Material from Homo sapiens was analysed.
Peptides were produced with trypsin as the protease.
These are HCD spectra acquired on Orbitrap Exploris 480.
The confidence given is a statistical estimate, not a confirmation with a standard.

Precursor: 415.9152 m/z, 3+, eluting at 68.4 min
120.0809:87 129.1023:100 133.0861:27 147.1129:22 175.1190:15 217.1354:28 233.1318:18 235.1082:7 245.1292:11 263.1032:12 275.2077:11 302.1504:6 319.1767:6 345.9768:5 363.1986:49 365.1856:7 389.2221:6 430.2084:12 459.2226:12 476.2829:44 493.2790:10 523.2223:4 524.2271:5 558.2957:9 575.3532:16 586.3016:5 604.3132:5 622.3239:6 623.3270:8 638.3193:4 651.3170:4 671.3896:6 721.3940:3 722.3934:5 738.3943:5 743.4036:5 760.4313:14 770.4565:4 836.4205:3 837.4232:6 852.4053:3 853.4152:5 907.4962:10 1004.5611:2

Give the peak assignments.
175.12 [y1 +R], 363.20 [y3 +ST], 476.28 [y4 +I], 575.35 [y5 +V], 760.43 [y7 +GQ], 907.50 [y8 +F], 1004.56 [y9 +P], 671.39 [b6], 770.46 [b7 +V], 743.40 [y7-NH3], 302.15 [int(PFG)], 430.21 [int(PFGQ)], 120.08 [imm(F)]

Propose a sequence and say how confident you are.
LKPFGQVISTR (0.99)

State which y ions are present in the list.
y1, y3, y4, y5, y7, y8 and y9.

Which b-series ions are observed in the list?
b6 and b7.